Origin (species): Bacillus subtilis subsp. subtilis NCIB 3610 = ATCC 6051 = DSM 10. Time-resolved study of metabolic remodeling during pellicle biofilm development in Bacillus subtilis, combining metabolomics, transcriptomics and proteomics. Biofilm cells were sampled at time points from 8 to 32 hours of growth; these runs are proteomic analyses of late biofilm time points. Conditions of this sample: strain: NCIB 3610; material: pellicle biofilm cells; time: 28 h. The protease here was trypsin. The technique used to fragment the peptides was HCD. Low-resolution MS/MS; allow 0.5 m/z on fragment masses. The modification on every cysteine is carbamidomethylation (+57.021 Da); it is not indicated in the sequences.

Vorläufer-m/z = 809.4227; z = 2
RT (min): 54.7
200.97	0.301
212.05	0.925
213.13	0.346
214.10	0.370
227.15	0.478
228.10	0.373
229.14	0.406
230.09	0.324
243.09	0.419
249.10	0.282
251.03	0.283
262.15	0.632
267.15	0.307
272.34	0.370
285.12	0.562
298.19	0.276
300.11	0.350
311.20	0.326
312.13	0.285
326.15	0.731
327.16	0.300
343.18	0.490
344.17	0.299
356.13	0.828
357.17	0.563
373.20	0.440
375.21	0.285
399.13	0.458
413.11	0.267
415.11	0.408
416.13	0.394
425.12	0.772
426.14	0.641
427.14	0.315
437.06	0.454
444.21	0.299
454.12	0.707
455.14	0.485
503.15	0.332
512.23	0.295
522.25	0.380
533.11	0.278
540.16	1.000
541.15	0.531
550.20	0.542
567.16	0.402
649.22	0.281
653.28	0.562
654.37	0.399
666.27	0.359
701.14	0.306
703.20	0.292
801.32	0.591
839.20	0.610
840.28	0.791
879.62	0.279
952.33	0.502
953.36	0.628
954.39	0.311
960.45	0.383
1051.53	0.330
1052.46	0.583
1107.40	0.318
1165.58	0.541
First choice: PNNQLVIWLDYDK
ID confidence: very strong, 99%
Lower-ranked matches: none found
Calculated mass: 1616.8199 Da
Mass error: +6.8 ppm
Share of listed intensity explained: 30%
From protein: Protein translocase subunit SecDF (secDF, O32047)
Location: 169-181
Taxon: Bacillus subtilis
Specificity: one end was not made by the enzyme
Order not shown by the fragments: P1-N2, D12-K13
Fragment assignments: 212.05 (b2+); 262.15 (y2+); 298.19 (a3+); 326.15 (b3+); 425.12 (y3+); 454.12 (b4+); 540.16 (y4+); 550.20 (b5-NH3+); 567.16 (b5+); 649.22 (b6-NH3+); 653.28 (y5+); 666.27 (b6+); 839.20 (y6+); 952.33 (y7+); 1051.53 (y8+)